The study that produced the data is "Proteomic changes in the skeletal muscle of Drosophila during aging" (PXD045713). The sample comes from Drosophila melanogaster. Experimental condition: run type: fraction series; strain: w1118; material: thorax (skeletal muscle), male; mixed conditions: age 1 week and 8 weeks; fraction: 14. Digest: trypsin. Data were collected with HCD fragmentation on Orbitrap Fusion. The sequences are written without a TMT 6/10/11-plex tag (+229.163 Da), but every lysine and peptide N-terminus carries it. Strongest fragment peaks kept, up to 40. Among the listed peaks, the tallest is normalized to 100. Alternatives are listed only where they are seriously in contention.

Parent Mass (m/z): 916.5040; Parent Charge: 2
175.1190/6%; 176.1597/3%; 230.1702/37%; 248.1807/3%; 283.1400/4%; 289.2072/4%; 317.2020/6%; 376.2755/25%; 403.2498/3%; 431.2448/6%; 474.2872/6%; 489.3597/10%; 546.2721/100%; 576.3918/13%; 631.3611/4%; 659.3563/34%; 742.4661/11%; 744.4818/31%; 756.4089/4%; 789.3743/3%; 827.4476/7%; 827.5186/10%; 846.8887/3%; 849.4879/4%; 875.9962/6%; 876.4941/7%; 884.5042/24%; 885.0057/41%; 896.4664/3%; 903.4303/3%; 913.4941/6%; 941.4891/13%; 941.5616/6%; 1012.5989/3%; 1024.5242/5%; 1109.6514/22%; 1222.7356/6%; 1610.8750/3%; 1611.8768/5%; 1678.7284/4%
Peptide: SNDLPANM(ox)PASLK
Assignment confidence: very strong
Modified residues: oxidation on M8
Chemical formula: C73[13C]8H136N18[15N]2O25S
Calculated monoisotopic mass: 1830.9915 Da
Precursor error: +1.0 ppm
Matched intensity: 86%
Cleavages seen: 11 of 12
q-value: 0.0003
Protein: Sodium/potassium-transporting ATPase subunit beta-2 (nrv2, Q24048)
Location: 208-220
Protein's organism: Drosophila melanogaster
Neutral mass: 1830.993 Da
Order not shown by the fragments: P9-A10
Fragment annotation: 376.2755 is y1; 489.3597 is y2; 576.3918 is y3; 744.4818 is y5; 317.2020 is b1; 431.2448 is b2; 546.2721 is b3; 659.3563 is b4; 756.4089 is b5; 827.4476 is b6; 941.4891 is b7; 827.5186 is y6-CH4SO; 941.5616 is y7-CH4SO; 1012.5989 is y8-CH4SO; 1109.6514 is y9-CH4SO; 1222.7356 is y10-CH4SO; 1024.5242 is b8-CH4SO; 289.2072 is a1; 403.2498 is a2; 631.3611 is a4; 913.4941 is a7; 884.5042 is prec-CH4SO++; 283.1400 is int(PAN); 230.1702 is intact tag; 885.0057 is prec-CH4SO++ M+1